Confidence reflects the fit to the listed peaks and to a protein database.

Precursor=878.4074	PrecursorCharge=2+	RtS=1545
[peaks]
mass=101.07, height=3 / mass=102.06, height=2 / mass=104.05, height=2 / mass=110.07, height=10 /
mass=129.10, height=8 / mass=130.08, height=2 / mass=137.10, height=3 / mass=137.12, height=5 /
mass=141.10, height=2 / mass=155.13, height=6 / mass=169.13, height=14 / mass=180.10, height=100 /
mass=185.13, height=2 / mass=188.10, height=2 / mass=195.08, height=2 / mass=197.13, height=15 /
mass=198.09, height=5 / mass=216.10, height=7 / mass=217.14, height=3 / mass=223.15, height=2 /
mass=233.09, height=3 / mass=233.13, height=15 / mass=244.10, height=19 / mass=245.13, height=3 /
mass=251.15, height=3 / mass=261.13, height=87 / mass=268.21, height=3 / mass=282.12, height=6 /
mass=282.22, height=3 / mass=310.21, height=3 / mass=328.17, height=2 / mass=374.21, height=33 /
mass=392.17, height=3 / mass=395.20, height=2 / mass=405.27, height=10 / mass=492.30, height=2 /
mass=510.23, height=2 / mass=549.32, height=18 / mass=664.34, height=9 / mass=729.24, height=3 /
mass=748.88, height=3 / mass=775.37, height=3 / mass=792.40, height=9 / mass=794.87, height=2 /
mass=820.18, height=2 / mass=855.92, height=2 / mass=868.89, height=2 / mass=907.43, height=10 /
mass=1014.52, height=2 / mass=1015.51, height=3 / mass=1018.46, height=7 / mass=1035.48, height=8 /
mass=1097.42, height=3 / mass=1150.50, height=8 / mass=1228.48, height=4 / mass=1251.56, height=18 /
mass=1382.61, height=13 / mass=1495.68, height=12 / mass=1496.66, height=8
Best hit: IM(ox)IMTDQDQDGSHIK(+8)
Confidence in the match: 99%
Elemental formula: C65[13C]6H118N18[15N]2O27S2
Calculated monoisotopic mass: 1754.8059 Da
Mass error: -3.2 ppm
Share of listed intensity explained: 62%
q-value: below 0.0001
Assignments: y1 155.13, y2 268.21, y3 405.27, y4 492.30, y5 549.32, y6 664.34, y7 792.40, y8 907.43, y9 1035.48, y10 1150.50, y11 1251.56, y12 1382.61, y13 1495.68, b2 261.13, b3 374.21, y1-H2O 137.12, y7-NH3 775.37, y9-NH3 1018.46, b2-CH4SO 197.13, b3-CH4SO 310.21, a2 233.13, int(IM-CO) 217.14, int(HI-CO) 223.15, int(MT) 233.09, int(IM) 245.13, int(HI) 251.15, int(GSH) 282.12, int(M(ox)IM) 392.17, int(GSHI) 395.20, imm Q 101.07, imm M 104.05, imm H 110.07

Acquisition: The sample was obtained from Homo sapiens. The digesting enzyme was trypsin. Mass spectrometer: Q Exactive. Fragmentation method: HCD.